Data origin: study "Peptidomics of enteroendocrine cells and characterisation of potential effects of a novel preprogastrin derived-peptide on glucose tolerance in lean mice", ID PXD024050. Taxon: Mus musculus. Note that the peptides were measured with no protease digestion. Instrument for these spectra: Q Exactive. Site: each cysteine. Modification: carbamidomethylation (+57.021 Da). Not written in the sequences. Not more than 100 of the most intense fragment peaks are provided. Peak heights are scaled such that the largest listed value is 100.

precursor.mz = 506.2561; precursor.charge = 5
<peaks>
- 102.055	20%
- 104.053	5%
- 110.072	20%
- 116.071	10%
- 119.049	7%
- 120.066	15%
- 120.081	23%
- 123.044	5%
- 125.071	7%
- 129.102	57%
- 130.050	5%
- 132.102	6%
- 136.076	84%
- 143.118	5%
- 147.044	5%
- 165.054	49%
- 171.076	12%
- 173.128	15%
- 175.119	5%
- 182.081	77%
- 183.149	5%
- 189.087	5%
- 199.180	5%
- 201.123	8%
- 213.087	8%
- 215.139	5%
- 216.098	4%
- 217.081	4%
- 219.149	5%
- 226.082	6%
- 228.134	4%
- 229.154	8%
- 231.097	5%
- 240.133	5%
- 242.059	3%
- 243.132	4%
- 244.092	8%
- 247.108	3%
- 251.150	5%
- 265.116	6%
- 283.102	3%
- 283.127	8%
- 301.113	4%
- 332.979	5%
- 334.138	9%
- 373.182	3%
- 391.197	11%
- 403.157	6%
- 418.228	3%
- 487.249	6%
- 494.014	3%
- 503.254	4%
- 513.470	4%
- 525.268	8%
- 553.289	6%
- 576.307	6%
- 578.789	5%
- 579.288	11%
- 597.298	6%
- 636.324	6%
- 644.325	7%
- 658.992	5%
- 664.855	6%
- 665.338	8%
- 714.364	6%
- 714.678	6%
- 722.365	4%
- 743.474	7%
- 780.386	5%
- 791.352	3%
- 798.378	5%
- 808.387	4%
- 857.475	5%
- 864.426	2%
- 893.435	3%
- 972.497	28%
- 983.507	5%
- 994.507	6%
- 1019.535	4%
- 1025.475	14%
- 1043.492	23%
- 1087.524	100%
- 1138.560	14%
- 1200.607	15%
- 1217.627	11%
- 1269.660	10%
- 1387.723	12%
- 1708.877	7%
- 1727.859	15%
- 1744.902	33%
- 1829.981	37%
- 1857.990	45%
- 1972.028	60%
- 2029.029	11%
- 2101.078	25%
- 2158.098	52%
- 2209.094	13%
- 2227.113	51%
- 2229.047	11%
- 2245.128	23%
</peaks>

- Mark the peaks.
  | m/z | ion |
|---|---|
| 102.055 | immonium E |
| 136.076 | immonium Y |
| 171.076 | internal ST-H2O |
| 173.128 | internal SI-CO |
| 182.081 | y1 |
| 189.087 | internal ST |
| 201.123 | internal SI |
| 216.098 | internal NE-CO |
| 226.082 | internal NE-H2O |
| 228.134 | internal IN |
| 244.092 | internal NE |
| 265.116 | y2-H2O |
| 283.102 | internal NEG-H2O |
| 283.127 | y2 |
| 301.113 | internal NEG |
| 553.289 | b13 3+ |
| 664.855 | b10 2+ |
| 857.475 | b6 |
| 972.497 | b7 |
| 1087.524 | b8 |
| 1200.607 | b9 |
| 1727.859 | b14-NH3 |
| 1744.902 | b14 |
| 1829.981 | a15 |
| 1857.990 | b15 |
| 1972.028 | b16 |
| 2101.078 | b17 |
| 2158.098 | b18 |
| 2227.113 | b19-H2O |
| 2245.128 | b19 |

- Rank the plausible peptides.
  TRRKWEDDLKKNSSINEGSTY (secure, 99%)

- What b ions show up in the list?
  b6, b7, b8, b9, b10, b13, b14, b15, b16, b17, b18 and b19.

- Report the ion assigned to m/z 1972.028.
  The ion observed at m/z 1972.028 is b16. It represents the first 16 residues (TRRKWEDDLKKNSSIN), charge 1+.

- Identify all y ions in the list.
  y1 and y2.

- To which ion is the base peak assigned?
  The signal at m/z 1087.524 corresponds to b8, namely the first 8 residues (TRRKWEDD), charge 1+.